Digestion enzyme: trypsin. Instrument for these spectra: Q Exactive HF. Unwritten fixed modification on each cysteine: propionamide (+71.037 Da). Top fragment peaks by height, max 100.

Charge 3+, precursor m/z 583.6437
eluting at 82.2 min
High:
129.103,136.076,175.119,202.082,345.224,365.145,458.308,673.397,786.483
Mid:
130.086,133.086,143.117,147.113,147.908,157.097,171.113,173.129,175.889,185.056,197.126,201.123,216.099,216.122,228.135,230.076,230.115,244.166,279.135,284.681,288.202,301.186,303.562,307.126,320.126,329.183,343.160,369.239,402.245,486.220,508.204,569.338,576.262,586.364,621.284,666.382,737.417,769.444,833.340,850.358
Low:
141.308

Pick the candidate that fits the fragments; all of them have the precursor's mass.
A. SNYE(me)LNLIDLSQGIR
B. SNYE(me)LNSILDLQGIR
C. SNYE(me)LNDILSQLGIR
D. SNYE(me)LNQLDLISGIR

C, sequence SNYE(me)LNDILSQLGIR. Matching the b and y ions to the spectrum gives 8 for A, 8 for B, 12 for C and 7 for D.

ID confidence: 90%
Matched peaks: y1+ (175.119), y2+ (288.202), y3+ (345.224), y4+ (458.308), y5+ (586.364), y6+ (673.397), y7+ (786.483), b2+ (202.082), b3+ (365.145), b4+ (508.204), b5+ (621.284), b7+ (850.358), y5-NH3+ (569.338), b2-NH3+ (185.056), b7-NH3+ (833.340), LG-CO internal (143.117), LG internal (171.113), LS-CO internal (173.129), LS internal (201.123), SQ internal (216.099), LN internal (228.135), ND internal (230.076), YE(me)-CO internal (279.135), YE(me) internal (307.126), LSQ internal (329.183), LND internal (343.160), E(me)LND internal (486.220), imm(Y) (136.076)